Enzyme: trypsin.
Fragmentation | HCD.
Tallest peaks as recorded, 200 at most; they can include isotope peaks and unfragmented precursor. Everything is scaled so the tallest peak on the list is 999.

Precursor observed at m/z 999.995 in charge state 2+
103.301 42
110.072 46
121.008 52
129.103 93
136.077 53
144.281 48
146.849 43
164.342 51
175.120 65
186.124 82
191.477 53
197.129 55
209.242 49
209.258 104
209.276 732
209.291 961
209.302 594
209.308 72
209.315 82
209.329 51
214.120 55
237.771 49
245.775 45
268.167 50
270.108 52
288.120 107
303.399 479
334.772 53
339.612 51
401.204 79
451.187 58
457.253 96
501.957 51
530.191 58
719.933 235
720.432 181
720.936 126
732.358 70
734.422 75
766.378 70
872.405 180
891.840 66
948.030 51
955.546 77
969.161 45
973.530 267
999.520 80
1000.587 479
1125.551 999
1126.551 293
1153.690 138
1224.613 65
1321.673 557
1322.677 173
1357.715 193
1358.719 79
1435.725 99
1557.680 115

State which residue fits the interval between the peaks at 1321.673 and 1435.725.
Observed 114.052, residue mass 114.043, matched to asparagine (N).

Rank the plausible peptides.
  ASEIYNPVPGVC[+57.0215]PSAPANR, 99%

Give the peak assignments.
136.077 = immonium Y, 175.120 = y1+, 270.108 = b3-H2O+, 288.120 = b3+, 401.204 = b4+, 457.253 = y4+, 872.405 = y8+, 1125.551 = y11+, 1126.551 = y11+ isotope, 1224.613 = y12+, 1321.673 = y13+, 1322.677 = y13+ isotope, 1435.725 = y14+